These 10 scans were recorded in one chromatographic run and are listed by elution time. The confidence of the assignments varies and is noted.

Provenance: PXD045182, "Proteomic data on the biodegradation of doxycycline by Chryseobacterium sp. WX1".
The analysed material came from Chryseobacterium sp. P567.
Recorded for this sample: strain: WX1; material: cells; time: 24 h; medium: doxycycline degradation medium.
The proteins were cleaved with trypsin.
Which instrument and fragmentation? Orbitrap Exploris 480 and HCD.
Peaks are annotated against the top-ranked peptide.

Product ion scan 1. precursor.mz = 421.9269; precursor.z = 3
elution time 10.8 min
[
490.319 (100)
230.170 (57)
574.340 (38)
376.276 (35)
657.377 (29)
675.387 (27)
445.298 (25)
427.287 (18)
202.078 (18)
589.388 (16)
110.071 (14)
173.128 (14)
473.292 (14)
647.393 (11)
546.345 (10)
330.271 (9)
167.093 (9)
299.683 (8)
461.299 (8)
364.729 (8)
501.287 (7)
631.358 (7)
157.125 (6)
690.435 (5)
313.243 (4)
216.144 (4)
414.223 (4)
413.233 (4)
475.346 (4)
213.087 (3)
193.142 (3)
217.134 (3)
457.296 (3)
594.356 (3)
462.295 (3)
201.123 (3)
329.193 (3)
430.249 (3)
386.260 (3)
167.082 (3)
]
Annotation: y1 +K(+229.16) = 376.276, y2 +N = 490.319, y3 +V = 589.388, y4 +T = 690.435, b2 +K(+229.16)S = 445.298, b3 +E = 574.340, b4 +T = 675.387, y2-NH3 = 473.292, b2-H2O = 427.287, b4-H2O = 657.377, b4-H2O++ = 329.193, a1 = 330.271, a3 = 546.345, a4 = 647.393, int. TV-CO = 173.128, int. TV = 201.123, tag ion = 230.170
ID: K(+229.16)SETVNK(+229.16) [80%]; (+229.16)-KSETVNK(+229.16) [5%]
The fragments leave the site open.

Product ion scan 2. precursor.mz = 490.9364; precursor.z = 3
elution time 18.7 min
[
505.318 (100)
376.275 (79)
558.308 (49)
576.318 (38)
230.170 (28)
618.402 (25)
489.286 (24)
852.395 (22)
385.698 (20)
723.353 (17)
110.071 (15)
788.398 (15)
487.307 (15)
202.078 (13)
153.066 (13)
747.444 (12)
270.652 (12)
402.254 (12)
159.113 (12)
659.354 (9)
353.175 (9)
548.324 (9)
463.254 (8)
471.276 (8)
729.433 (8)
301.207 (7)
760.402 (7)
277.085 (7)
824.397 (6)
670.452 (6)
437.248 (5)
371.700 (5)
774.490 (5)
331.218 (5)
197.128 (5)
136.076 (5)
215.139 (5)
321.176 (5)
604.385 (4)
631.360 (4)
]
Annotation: y1 +K(+229.16) = 376.275, y2 +E = 505.318, y3 +L = 618.402, y4 +E = 747.444, b1 +(+229.16)-A = 301.207, b2 +T = 402.254, b3 +S = 489.286, b4 +S = 576.318, b5 +M(+15.99) = 723.353, b6 +E = 852.395, y2-H2O = 487.307, y4-H2O = 729.433, b3-H2O = 471.276, b4-H2O = 558.308, b5-CH4SO = 659.354, b6-CH4SO = 788.398, a4 = 548.324, a6 = 824.397, int. M(+15.99)E = 277.085, tag ion = 230.170
ID: (+229.16)-ATSSM(+15.99)ELEK(+229.16) picked at isotope +1 [99%]
Formula: C56[13C]8H110N12[15N]2O22S | Bonds covered: 8 of 8 | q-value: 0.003

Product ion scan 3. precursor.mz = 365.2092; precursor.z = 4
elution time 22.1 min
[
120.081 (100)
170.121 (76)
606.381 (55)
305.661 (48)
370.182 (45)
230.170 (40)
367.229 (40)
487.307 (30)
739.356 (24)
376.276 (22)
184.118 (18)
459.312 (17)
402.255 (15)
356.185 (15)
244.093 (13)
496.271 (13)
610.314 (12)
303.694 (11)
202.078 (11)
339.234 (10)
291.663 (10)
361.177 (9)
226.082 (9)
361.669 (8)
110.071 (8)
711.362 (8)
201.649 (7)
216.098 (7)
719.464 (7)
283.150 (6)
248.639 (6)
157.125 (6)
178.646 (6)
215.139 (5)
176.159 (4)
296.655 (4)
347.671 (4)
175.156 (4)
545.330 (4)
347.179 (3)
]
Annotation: y1 +K(+229.16) = 376.276, y2 +T(-18.01) = 459.312, y3 +F = 606.381, y3++ = 303.694, y4 +I = 719.464, b1 +(+229.16)-H = 367.229, b1++ = 184.118, b2 +E = 496.271, b2++ = 248.639, b3 +N = 610.314, b3++ = 305.661, b4 +E = 739.356, b4++ = 370.182, b3-H2O++ = 296.655, b4-H2O++ = 361.177, b4-NH3++ = 361.669, a1 = 339.234, a4 = 711.362, int. EN-CO = 216.098, int. EN-H2O = 226.082, int. EN = 244.093, imm(H) = 110.071, imm(F) = 120.081, tag ion = 230.170
ID: (+229.16)-HENEIFT(-18.01)K(+229.16) [90%]
Formula: C61[13C]8H106N14[15N]2O18 | Bonds covered: 7 of 7 | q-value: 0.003

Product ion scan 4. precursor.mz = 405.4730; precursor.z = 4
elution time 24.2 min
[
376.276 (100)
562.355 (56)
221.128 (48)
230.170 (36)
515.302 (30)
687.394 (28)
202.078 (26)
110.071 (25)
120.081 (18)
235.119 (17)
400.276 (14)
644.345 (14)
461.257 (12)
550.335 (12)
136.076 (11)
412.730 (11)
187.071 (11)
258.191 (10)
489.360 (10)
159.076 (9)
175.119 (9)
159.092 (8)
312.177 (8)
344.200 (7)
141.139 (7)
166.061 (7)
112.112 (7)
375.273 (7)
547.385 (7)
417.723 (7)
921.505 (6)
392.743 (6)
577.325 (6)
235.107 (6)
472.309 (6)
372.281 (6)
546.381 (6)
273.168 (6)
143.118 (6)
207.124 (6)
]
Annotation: y1 +R = 175.119, y4 +LVY = 550.335, y5 +H = 687.394, y5++ = 344.200, y6++ +H = 412.730, y7 +P = 921.505, y7++ = 461.257, imm(H) = 110.071, imm(Y) = 136.076
ID: VGEELGIPHHLVYR [90%]
Formula: C74H115N21O20 | Bonds covered: 5 of 13 | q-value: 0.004

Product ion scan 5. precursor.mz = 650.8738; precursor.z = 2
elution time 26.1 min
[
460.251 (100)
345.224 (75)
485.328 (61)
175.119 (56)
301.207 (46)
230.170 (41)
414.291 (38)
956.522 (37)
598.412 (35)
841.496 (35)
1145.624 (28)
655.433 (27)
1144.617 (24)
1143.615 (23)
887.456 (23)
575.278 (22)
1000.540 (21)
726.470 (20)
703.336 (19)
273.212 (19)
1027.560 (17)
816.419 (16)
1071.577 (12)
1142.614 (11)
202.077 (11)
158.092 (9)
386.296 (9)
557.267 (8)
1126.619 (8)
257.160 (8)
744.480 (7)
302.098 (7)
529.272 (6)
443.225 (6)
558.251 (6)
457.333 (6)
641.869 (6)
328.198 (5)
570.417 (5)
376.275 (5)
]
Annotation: y1 +R = 175.119, y3 +AV = 345.224, y4 +D = 460.251, y5 +N(+0.98) = 575.278, y7 +GA = 703.336, y8 +I = 816.419, y9 +A = 887.456, y10 +L = 1000.540, b1 +(+229.16)-A = 301.207, b2 +L = 414.291, b3 +A = 485.328, b4 +I = 598.412, b5 +G = 655.433, b6 +A = 726.470, b7 +N(+0.98) = 841.496, b8 +D = 956.522, b9 +A = 1027.560, b10 +V = 1126.619, y1-NH3 = 158.092, y2-NH3 = 257.160, y3-NH3 = 328.198, y4-NH3 = 443.225, y5-H2O = 557.267, y5-NH3 = 558.251, a1 = 273.212, a2 = 386.296, a3 = 457.333, a4 = 570.417, precursor-H2O++ = 641.869, int. AN(+0.98)D = 302.098, tag ion = 230.170
ID: (+229.16)-ALAIGAN(+0.98)DAVR [99%]
Formula: C53[13C]4H98N15[15N]O18 | Bonds covered: 10 of 10 | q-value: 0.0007

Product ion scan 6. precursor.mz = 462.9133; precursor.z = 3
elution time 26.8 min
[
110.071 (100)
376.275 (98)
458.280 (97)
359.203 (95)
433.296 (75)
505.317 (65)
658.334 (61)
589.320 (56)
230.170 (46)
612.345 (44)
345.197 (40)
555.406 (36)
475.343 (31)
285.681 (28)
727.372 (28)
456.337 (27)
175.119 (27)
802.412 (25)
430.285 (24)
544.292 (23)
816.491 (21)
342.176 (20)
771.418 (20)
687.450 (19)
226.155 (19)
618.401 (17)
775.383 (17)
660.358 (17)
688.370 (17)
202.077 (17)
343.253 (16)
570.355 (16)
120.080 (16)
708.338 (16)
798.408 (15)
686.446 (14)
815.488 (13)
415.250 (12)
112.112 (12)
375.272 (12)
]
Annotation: y1 +R = 175.119, y3 +PS = 359.203, y6 +GT(-18.01)I = 612.345, y7 +D = 727.372, y8 +A = 798.408, b1 +(+229.16)-D = 345.197, b2 +L = 458.280, b3 +M = 589.320, b4 +A = 660.358, b5 +D = 775.383, y3-NH3 = 342.176, a2 = 430.285, tag ion = 230.170
ID: (+229.16)-DLMADGT(-18.01)IPSR [85%]
Formula: C56[13C]4H100N15[15N]O19S | Bonds covered: 7 of 10 | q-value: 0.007

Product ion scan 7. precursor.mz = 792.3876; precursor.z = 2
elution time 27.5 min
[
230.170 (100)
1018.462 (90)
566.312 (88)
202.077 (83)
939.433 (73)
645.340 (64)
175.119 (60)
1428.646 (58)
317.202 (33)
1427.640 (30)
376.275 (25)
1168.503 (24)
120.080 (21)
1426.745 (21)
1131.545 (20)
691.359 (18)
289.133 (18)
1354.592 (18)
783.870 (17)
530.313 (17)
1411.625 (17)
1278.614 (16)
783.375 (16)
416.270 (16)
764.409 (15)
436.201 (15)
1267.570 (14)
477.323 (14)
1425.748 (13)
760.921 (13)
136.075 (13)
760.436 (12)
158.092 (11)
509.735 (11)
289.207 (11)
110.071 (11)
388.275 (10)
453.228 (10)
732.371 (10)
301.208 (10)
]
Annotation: y1 +R = 175.119, y3 +FM = 453.228, y4 +I = 566.312, y8 = 939.433, y10 +ND = 1168.503, y11 +V = 1267.570, b1 +(+229.16)-S = 317.202, b2 +V = 416.270, b3 +N = 530.313, b4 +D = 645.340, b5 +S = 732.371, b8 +GND = 1018.462, b9 +I = 1131.545, b10 +F = 1278.614, y1-NH3 = 158.092, y2-NH3 = 289.133, y3-NH3 = 436.201, a1 = 289.207, a2 = 388.275, precursor-H2O++ = 783.375, precursor-NH3++ = 783.870, imm(F) = 120.080, tag ion = 230.170
ID: (+229.16)-SVNDSGNDIFMR [99%]
Formula: C63[13C]4H107N18[15N]O23S | Bonds covered: 9 of 11 | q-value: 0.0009

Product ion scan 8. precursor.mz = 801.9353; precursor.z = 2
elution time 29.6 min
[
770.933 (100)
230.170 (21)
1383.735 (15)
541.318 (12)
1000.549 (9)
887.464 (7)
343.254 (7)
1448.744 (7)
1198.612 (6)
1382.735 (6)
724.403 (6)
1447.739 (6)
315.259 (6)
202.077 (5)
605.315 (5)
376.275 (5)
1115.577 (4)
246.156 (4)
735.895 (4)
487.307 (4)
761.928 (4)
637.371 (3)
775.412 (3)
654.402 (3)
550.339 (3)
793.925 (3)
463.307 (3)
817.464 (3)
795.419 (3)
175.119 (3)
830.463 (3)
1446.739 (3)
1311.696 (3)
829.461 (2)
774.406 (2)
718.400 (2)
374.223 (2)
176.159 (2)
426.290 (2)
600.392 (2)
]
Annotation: y1 +R = 175.119, y2 +A = 246.156, y7 = 774.406, b2 +(+229.16)-GS = 374.223, b3 +I = 487.307, b4 +L = 600.392, b6 +ND = 829.461, tag ion = 230.170
ID: (+229.16)-GSILNDASQIEAR [90%]
Formula: C64[13C]4H116N19[15N]O24 | Bonds covered: 6 of 12 | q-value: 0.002

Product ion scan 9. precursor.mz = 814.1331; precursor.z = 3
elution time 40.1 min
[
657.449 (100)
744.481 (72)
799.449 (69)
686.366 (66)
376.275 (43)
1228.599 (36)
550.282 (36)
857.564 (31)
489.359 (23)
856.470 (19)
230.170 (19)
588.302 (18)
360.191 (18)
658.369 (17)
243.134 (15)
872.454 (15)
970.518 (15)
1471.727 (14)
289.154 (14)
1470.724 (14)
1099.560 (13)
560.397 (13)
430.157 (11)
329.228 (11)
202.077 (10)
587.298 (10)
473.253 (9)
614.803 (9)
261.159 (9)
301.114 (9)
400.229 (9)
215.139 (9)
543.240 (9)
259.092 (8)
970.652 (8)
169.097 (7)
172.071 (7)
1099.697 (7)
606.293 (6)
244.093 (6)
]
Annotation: y1 +K(+229.16) = 376.275, y2 +I = 489.359, y3 +A = 560.397, y4 +P = 657.449, y4++ = 329.228, y5 +S = 744.481, y6 +I = 857.564, y7 +I = 970.652, y8 +E = 1099.697, b3 +(+229.16)-AGD = 473.253, b5 +GG = 587.298, b6 +V = 686.366, b7 +I = 799.449, b8 +G = 856.470, b9 +N = 970.518, b10 +E = 1099.560, b11 +E = 1228.599, b13 +IE = 1470.724, a6 = 658.369, int. PA = 169.097, int. GN = 172.071, int. EI-CO = 215.139, int. EI = 243.134, int. NE = 244.093, int. EE = 259.092, int. GNE = 301.114, int. GNEE = 430.157, tag ion = 230.170, b13 isotope = 1471.727
ID: (+229.16)-AGDGGVIGNEEIEIISPAIK(+229.16) [90%]
Formula: C102[13C]8H184N24[15N]2O35 | Bonds covered: 16 of 19 | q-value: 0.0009

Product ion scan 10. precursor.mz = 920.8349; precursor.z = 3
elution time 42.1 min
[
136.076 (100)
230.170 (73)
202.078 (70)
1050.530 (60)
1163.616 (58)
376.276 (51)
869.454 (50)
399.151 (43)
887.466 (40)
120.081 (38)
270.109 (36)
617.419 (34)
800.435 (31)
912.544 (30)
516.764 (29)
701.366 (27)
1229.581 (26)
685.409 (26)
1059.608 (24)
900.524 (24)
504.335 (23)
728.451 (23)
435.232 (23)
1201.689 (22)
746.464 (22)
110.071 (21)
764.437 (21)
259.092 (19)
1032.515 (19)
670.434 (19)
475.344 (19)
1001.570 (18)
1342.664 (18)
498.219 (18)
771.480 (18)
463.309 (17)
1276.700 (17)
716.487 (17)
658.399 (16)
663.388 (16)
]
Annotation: y1 +K(+229.16) = 376.276, y2 +S = 463.309, y4 +EA = 663.388, y5 +T = 764.437, b4 = 670.434, tag ion = 230.170
ID: (+229.16)-LVLDIETDGSISPQN(+0.98)ALTEASK(+229.16) [55%]; (+229.16)-LVLDIETDGSISPQ(+0.98)NALTEASK(+229.16) [15%]